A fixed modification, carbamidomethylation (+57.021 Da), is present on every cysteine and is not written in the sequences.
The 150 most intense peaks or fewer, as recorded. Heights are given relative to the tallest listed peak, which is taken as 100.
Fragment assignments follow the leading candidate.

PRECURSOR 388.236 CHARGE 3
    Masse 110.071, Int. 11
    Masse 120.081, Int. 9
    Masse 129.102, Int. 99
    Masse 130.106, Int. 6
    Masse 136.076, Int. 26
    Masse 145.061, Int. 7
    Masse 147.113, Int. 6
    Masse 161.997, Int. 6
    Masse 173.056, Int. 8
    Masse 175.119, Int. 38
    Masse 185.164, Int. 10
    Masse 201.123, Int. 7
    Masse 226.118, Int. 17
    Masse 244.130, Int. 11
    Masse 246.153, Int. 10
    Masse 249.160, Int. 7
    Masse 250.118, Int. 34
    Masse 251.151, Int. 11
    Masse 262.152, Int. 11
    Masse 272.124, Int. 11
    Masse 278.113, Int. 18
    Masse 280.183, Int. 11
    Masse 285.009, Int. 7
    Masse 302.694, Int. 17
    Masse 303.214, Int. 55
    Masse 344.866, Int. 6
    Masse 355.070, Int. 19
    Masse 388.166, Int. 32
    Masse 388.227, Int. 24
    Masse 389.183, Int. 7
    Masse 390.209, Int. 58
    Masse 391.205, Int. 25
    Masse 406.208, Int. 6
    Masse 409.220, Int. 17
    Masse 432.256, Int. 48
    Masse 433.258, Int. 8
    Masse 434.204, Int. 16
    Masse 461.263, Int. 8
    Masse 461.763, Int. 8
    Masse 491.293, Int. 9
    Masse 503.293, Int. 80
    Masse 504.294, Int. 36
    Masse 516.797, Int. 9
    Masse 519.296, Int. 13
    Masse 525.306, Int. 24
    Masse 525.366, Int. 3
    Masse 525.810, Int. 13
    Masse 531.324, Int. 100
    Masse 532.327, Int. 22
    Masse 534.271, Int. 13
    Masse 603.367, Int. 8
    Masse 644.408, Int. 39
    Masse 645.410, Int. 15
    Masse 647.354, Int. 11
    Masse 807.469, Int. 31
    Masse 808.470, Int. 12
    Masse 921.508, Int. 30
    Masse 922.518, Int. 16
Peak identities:
531.324: y4
303.214: y2
432.256: y3
644.408: y5
175.119: y1
250.118: internal NY-CO
807.469: y6
921.508: y7
136.076: immonium Y
525.306: y8^2
532.327: y4 13C
278.113: internal NY
922.518: y7 13C
645.410: y5 13C
525.810: y8^2 13C
519.296: b4
808.470: y6 13C
491.293: a4
516.797: y8-NH3^2
461.763: y7^2 13C
461.263: y7^2
433.258: y3 13C
406.208: internal KNY
Peptide candidates:
1. IKNYIVEKR [0.99]
Modified residues: none | Formula: C53H91N15O14 | Backbone bonds with an ion: 8 of 8 | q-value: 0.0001 | Residues the ladder does not order: none

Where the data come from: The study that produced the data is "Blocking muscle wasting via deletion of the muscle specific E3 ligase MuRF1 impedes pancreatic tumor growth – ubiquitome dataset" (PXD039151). Sample organism: Mus musculus. Sample details: material: tibialis anterior muscle (pooled); extract: diGly (K-ε-GG) ubiquitin remnant peptide enrichment. The proteins had been digested by trypsin. MS/MS on Orbitrap Fusion Lumos, fragmentation by HCD.